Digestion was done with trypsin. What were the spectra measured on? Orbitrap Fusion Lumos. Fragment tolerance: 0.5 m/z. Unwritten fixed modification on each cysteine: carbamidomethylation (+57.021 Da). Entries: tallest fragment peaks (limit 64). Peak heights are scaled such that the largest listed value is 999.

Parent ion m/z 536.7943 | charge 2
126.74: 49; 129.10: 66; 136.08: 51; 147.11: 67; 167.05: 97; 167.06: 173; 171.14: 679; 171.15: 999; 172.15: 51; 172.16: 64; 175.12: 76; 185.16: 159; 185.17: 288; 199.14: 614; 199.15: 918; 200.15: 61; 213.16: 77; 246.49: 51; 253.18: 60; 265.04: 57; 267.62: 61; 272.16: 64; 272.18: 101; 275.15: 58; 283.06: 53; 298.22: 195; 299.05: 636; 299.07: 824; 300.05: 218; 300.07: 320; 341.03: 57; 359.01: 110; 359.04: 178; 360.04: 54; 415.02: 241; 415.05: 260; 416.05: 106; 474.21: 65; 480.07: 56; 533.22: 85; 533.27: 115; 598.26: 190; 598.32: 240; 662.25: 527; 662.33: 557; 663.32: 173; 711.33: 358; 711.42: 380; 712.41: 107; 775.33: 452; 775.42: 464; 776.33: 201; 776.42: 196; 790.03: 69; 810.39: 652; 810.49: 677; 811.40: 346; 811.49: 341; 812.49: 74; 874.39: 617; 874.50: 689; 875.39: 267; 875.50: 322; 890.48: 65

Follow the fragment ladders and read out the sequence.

With m/z 536.7943 and charge 2+, the precursor has a neutral mass of 1071.574 Da.

y series (read from the C-terminus; start 19.018, water plus a proton):
y1 175.12: +156.10 = R
y2 272.18: +97.06 = P
y4 533.27: +261.09 = a gap that could be C(+57.02) + T, or F + N, or M(+15.99) + N
y5 662.33: +129.06 = E
y6 775.42: +113.09 = L/I
y7 874.50: +99.08 = V
Subtract the last y ion from the whole peptide (MH+): 198.08 = a gap that could be P + T, or V + V

b series, read from the N-terminus, beginning at a proton (1.007):
b2 199.15: +198.14 = a gap that could be P + T, or V + V
b3 298.22: +99.07 = V

Result: {198.14}VLE{261.09}PR, incomplete where a mass is shown. Read L as L or I.

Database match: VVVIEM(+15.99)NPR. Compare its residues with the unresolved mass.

VV weighs 198.137, for the gap of 198.14.
M(+15.99)N weighs 261.078, for the gap of 261.09.
Whole peptide: calculated 1071.575 Da, measured 1071.574.

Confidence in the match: high
Annotation:
175.12: y1
272.18: y2
533.27: y4
662.33: y5
775.42: y6
874.50: y7
199.15: b2
298.22: b3
171.15: a2
663.32: y5 isotope
776.33: y6 isotope
875.39: y7 isotope